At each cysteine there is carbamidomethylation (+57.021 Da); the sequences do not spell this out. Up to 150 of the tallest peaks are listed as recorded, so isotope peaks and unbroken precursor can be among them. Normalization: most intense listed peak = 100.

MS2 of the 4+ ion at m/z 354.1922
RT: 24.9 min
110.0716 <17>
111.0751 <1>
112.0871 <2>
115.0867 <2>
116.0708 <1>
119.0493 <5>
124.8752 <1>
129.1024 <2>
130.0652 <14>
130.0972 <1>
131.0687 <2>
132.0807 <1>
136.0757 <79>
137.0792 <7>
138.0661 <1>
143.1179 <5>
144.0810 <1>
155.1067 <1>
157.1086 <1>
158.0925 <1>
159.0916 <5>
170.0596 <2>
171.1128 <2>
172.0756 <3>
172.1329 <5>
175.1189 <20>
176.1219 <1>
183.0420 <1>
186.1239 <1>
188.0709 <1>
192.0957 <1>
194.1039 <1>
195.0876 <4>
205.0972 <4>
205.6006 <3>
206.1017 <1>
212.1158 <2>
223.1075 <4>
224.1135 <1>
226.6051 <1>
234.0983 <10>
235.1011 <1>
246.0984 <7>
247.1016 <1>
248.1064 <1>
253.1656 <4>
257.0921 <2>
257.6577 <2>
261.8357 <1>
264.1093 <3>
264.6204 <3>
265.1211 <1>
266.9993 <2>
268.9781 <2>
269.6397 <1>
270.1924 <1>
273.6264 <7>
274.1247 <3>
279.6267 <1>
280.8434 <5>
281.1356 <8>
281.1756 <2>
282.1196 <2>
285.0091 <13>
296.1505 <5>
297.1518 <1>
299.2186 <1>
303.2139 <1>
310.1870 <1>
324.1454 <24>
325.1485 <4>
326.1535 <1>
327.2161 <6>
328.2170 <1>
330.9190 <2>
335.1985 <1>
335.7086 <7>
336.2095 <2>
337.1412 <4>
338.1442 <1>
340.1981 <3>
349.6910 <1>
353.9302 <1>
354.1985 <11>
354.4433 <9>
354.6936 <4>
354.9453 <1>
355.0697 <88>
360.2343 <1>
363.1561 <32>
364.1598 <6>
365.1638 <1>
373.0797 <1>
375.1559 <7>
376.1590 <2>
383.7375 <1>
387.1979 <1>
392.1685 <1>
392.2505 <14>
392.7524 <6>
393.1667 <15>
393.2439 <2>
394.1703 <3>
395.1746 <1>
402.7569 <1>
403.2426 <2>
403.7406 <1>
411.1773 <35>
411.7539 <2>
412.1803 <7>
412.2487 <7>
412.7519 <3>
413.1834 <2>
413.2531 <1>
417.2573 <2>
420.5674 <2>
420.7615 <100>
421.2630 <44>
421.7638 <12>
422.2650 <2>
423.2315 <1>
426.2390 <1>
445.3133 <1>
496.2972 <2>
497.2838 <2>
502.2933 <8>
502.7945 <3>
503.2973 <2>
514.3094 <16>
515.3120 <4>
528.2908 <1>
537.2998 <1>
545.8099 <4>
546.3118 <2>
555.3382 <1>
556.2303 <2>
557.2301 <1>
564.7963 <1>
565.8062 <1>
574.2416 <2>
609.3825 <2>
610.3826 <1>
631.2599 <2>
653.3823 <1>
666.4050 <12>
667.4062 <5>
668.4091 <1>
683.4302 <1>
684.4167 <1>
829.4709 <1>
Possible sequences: {"HWSYGLRPGGKR": "99%"}
Modified residues: none
Elemental formula: C64H96N22O15
Precursor error: -2.0 ppm
Species: Homo sapiens
Residues whose order the peaks leave open: none
Interpreted peaks: 110.0716 (Imm-H), 111.0751 (Imm-H+i), 112.0871 (Imm-R-NH3), 136.0757 (Imm-Y), 137.0792 (Imm-Y+i), 143.1179 (int(GL-CO)), 157.1086 (y(1)-H2O), 158.0925 (y(1)-NH3), 159.0916 (Imm-W), 171.1128 (int(GL)), 175.1189 (y(1)), 176.1219 (y(1)+i), 186.1239 (int(GK)), 257.6577 (y(5)^2), 261.8357 (y(7)^3), 270.1924 (int(LR)), 280.8434 (y(8)^3), 281.1756 (y(8)^3+i), 296.1505 (a(2)), 297.1518 (a(2)+i), 303.2139 (y(2)), 324.1454 (b(2)), 325.1485 (b(2)+i), 326.1535 (b(2)+2i), 327.2161 (int(GLR)), 328.2170 (int(GLR)+i), 335.1985 (y(9)^3), 335.7086 (y(6)^2), 336.2095 (y(6)^2+i), 340.1981 (int(PGGK)), 349.6910 (prec-H2O^4), 360.2343 (y(3)), 383.7375 (y(7)-NH3^2), 392.2505 (y(7)^2), 392.7524 (y(7)^2+i), 393.1667 (b(3)-H2O), 394.1703 (b(3)-H2O+i), 395.1746 (b(3)-H2O+2i), 411.1773 (b(3)), 412.1803 (b(3)+i), 412.2487 (y(8)-NH3^2), 412.7519 (y(8)-NH3^2+i), 413.1834 (b(3)+2i), 413.2531 (y(8)-NH3^2+2i), 417.2573 (y(4)), 420.7615 (y(8)^2), 421.2630 (y(8)^2+i), 421.7638 (y(8)^2+2i), 422.2650 (y(8)^2+3i), 426.2390 (y(11)^3), 497.2838 (y(5)-NH3), 502.2933 (y(9)^2), 502.7945 (y(9)^2+i), 503.2973 (y(9)^2+2i), 514.3094 (y(5)), 515.3120 (y(5)+i), 537.2998 (y(10)-NH3^2), 545.8099 (y(10)^2), 546.3118 (y(10)^2+i), 556.2303 (b(4)-H2O), 557.2301 (b(4)-H2O+i), 574.2416 (b(4)), 631.2599 (b(5)), 653.3823 (y(6)-NH3)

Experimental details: Sample: Homo sapiens. Ions fragmented via HCD.